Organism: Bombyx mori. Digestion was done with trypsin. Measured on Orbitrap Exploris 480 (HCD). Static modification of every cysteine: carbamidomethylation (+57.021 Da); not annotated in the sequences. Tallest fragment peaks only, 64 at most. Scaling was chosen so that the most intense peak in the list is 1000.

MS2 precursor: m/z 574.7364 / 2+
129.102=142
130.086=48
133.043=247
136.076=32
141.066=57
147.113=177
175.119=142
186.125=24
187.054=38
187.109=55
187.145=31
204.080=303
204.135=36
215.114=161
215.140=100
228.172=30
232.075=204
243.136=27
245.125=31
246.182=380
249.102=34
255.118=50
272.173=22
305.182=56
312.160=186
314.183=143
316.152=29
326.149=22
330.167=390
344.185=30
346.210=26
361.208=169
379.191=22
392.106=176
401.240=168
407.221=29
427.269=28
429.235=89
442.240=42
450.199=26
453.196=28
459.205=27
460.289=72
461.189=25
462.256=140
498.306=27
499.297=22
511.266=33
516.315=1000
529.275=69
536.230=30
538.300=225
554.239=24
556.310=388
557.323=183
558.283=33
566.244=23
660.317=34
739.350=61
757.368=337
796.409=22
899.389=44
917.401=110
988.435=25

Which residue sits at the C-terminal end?
Lysine (K).

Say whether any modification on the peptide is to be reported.
No modification to report.

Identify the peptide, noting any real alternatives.
CACPMSHTGK (almost certain)

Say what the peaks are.
- 129.10: y1-H2O
- 130.09: y1-NH3
- 133.04: a1
- 147.11: y1
- 186.13: y2-H2O
- 187.11: y2-NH3
- 204.08: a2
- 204.14: y2
- 232.08: b2
- 305.18: y3
- 326.15: internal-SHT
- 379.19: y7(2+)
- 392.11: b3
- 442.24: y4
- 450.20: y8-H2O(2+)
- 453.20: internal-PMSH
- 459.21: y8(2+)
- 511.27: y5-H2O
- 529.28: y5
- 554.24: internal-PMSHT
- 660.32: y6
- 739.35: y7-H2O
- 757.37: y7
- 899.39: y8-H2O
- 917.40: y8
- 988.44: y9

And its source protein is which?
Hemolin (A0A8R2R804), residues 3754 to 3763; the same sequence is also encoded elsewhere (other genes: 8).

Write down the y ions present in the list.
y1, y2, y3, y4, y5, y6, y7, y8 and y9.

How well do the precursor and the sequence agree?
The calculated m/z comes out at 574.7359, for an error of +0.8 ppm.

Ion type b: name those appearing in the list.
b2 and b3.